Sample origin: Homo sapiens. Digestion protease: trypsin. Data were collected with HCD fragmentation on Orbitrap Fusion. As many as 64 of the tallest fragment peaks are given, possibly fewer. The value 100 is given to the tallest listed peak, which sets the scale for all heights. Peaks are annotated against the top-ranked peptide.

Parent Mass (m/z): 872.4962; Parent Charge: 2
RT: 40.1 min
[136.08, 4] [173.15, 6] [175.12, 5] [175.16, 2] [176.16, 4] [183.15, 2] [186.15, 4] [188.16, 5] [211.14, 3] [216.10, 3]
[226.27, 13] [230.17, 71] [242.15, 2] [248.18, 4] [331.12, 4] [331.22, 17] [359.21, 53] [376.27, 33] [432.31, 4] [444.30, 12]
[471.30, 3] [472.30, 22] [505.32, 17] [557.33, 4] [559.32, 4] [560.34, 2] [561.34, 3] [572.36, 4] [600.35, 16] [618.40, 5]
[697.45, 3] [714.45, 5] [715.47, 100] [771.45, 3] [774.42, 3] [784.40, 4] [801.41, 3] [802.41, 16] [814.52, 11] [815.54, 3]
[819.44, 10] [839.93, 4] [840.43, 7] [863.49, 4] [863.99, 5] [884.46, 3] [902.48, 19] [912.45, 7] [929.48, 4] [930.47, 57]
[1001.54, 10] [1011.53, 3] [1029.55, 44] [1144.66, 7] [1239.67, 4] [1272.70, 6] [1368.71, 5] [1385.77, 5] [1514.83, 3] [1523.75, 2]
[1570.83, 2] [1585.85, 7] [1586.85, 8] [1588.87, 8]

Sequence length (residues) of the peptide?
Number of residues: 11.

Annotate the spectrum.
376.27 [y1 +K(tmt)], 505.32 [y2 +E], 618.40 [y3 +L], 814.52 [y5 +VP], 1272.70 [y9], 1385.77 [y10 +I], 359.21 [b1 +(tmt)-E], 472.30 [b2 +I], 600.35 [b3 +Q], 802.41 [b5 +DS], 930.47 [b6 +Q], 1029.55 [b7 +V], 1239.67 [b9 +PL], 1368.71 [b10 +E], 697.45 [y4-H2O], 784.40 [b5-H2O], 912.45 [b6-H2O], 1011.53 [b7-H2O], 331.22 [a1], 444.30 [a2], 572.36 [a3], 774.42 [a5], 902.48 [a6], 1001.54 [a7], 863.49 [parent-H2O^2], 863.99 [parent-NH3^2], 183.15 [int PL-CO], 211.14 [int PL], 216.10 [int SQ], 242.15 [int IQ], 331.12 [int QDS], 230.17 [cleaved tag]

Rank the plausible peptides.
(tmt)-EIQDSQVPLEK(tmt)
Confidence: 0.99
Alternatives: none in contention

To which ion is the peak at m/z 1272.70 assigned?
The ion at m/z 1272.70 is y9, corresponding to the last 9 residues (QDSQVPLEK), charge 1+.

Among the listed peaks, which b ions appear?
b1, b2, b3, b5, b6, b7, b9 and b10.